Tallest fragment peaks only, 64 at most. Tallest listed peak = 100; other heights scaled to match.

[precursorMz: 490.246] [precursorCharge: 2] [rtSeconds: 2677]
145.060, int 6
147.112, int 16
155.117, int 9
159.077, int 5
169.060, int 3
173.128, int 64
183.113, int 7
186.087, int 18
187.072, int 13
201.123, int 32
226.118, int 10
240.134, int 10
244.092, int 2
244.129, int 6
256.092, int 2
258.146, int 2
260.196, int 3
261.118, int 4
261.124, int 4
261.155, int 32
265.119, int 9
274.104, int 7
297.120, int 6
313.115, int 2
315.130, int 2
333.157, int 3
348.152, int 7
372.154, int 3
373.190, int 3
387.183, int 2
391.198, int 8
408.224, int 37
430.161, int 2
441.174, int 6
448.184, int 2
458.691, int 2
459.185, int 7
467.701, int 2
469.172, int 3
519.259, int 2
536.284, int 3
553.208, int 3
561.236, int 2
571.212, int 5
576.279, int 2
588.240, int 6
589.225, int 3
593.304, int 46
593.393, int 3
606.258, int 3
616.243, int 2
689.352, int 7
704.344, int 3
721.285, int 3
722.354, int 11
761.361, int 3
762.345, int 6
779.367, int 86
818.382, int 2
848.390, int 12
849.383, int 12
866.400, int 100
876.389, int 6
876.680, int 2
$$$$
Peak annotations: {"147.112": "y1 +K", "261.155": "y2 +N", "408.224": "y3 +F", "536.284": "y4 +Q", "593.304": "y5 +G", "779.367": "y7 +GE", "866.400": "y8 +S", "201.123": "b2 +LS", "258.146": "b3 +G", "387.183": "b4 +E", "244.129": "y2-NH3", "391.198": "y3-NH3", "519.259": "y4-NH3", "576.279": "y5-NH3", "761.361": "y7-H2O", "762.345": "y7-NH3", "848.390": "y8-H2O", "183.113": "b2-H2O", "240.134": "b3-H2O", "173.128": "a2", "145.060": "int(SG)", "159.077": "int(GE-CO)", "169.060": "int(GE-H2O)", "186.087": "int(GQ)", "187.072": "int(GE)", "244.092": "int(GEG)", "256.092": "int(SGE-H2O)", "274.104": "int(SGE)", "297.120": "int(EGQ-H2O)", "315.130": "int(EGQ)", "333.157": "int(GQF)", "372.154": "int(GEGQ)"}
Proposed peptide: LSGEGQFNK - very high, 99%
Modified residues: none; Calculated mass: 978.4771 Da; Explained intensity: 79%; Bond coverage: 8 of 8; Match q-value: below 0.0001; Precursor neutral mass: 978.477 Da; Stretches of unproven order: none

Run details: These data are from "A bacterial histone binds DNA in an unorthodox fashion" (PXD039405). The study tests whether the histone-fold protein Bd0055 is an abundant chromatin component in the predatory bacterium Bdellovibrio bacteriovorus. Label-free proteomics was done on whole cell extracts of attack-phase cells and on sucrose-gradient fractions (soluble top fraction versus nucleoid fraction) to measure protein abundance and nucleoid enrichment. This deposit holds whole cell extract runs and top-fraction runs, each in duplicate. Experimental condition: organism: Bdellovibrio bacteriovorus; material: cells; extract: whole cell extract; method: Q Exactive, HCD, 120 min gradient. The sample was digested using trypsin. Fragmentation technique: HCD.